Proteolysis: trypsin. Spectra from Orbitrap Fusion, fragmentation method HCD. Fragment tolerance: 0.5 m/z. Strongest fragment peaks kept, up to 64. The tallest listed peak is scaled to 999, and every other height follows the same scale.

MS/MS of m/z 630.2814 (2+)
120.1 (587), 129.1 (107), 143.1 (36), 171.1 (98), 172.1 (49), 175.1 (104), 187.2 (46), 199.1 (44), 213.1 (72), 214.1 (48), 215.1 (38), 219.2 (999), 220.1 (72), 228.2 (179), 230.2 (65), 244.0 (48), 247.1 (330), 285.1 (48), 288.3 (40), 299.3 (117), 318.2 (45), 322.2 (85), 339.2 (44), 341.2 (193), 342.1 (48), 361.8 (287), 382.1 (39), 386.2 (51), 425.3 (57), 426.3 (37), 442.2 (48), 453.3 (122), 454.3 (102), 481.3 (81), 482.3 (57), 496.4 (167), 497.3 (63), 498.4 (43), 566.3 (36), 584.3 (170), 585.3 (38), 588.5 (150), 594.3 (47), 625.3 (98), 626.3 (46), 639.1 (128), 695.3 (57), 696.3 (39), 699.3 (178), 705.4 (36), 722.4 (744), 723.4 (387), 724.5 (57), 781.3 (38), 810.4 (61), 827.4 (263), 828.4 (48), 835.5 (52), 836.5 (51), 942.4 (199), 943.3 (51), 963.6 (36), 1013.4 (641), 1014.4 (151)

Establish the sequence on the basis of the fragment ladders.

The precursor appears at m/z 630.2814 with charge 2+; its neutral mass is 1258.548 Da.

The y ladder begins at 19.018 (water plus a proton) and is read from the C-terminus:
y1 175.1: +156.1 = R
y2 322.2: +147.1 = F
y3 453.3: +131.1 = M
y4 584.3: +131.0 = M
y5 699.3: +115.0 = D
y6 827.4: +128.1 = K/Q
y7 942.4: +115.0 = D
y8 1013.4: +71.0 = A
Beyond the last y ion, up to the whole peptide (MH+): 246.2 = a gap that fits D + M, or F + V, or M(+15.99) + V (order open)

b series, N-terminal end first, starting from the mass of a proton (1.007):
b2 247.1: +246.1 = a gap that fits D + M, or F + V, or M(+15.99) + V (order open)
b3 318.2: +71.1 = A

From these steps alone: {246.1}AD(K/Q)DMMFR.

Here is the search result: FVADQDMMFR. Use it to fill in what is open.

The gap of 246.1 is FV, calculated 246.137.
Total: 1258.547 Da calculated, 1258.548 Da from the precursor.

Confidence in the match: confident
Fragment assignments: 175.1 (y1), 322.2 (y2), 453.3 (y3), 584.3 (y4), 699.3 (y5), 827.4 (y6), 942.4 (y7), 1013.4 (y8), 247.1 (b2), 318.2 (b3), 566.3 (y4-H2O), 341.2 (y5-H2O++), 810.4 (y6-NH3), 219.2 (a2), 585.3 (y4 M+1), 828.4 (y6 M+1), 943.3 (y7 M+1), 1014.4 (y8 M+1)